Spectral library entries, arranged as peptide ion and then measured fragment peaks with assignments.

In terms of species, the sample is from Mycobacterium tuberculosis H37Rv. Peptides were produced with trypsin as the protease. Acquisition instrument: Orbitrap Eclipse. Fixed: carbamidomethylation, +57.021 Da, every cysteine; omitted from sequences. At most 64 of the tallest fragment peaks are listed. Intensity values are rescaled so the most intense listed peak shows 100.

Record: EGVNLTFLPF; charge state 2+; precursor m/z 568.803
120.081 5 imm(F)
123.080 1
133.085 3
154.122 3
166.086 2 y1
171.149 7
181.652 3
181.671 2
187.072 1 b2
199.181 4
200.138 1 NL-CO internal
214.118 2 VN internal
217.133 2
228.134 3 NL internal
240.134 3
249.125 2 TF internal
263.139 100 y2
271.140 2 GVN internal
282.183 2
311.172 6
329.187 2
333.254 2
337.248 2
344.196 2
351.265 3
354.276 4
365.282 2
368.292 3
369.276 3
372.190 2 a4
376.225 3 y3
381.127 2
382.127 2
382.175 5 b4-H2O
383.293 2
400.182 2 b4
402.303 2
450.234 1
458.242 4
467.261 2
468.247 3
485.271 2 a5
495.256 5 b5-H2O
496.251 2
513.267 4 b5
515.255 2
516.248 2
545.310 3
551.283 2
561.268 3
578.295 7
579.287 4
596.306 6 b6-H2O
597.301 2
614.318 1 b6
615.321 2
716.371 2
726.351 3
733.398 1
743.376 5 b7-H2O
744.370 3
761.385 3 b7
839.439 2
857.447 2 b8-NH3
Conf.: 99%

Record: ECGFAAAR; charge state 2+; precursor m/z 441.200
110.071 8
115.087 4 AA-CO internal
120.081 80 imm(F)
129.066 46
129.102 8
136.076 9
143.082 7 AA internal
143.118 4
147.077 5
147.661 21
147.681 5
150.056 5
155.082 4
157.109 5 y1-H2O
157.134 24
158.092 10 y1-NH3
161.092 4
173.092 7
173.129 7
175.119 57 y1
177.102 9
179.081 4
181.061 25
181.656 7
185.128 8
186.091 8
210.088 6
229.129 11 y2-NH3
230.128 5
232.140 4
238.082 8
244.075 15
246.156 14 y2
249.124 26
272.071 10 b2-H2O
272.137 5
276.134 11 GFA internal
289.163 7
296.183 7
317.194 28 y3
329.093 21 b3-H2O
340.167 12
347.173 7 GFAA internal
357.179 4
365.129 4 CGF internal
371.203 5 y4-NH3
387.202 4
388.231 66 y4
413.223 6
418.242 15
419.726 5
422.835 8
476.162 4 b4-H2O
526.313 6
535.299 22 y5
575.308 8
592.322 100 y6
604.308 52
627.359 11
698.395 41
714.394 5
715.342 6
733.350 16
752.352 5 y7
Conf.: 99%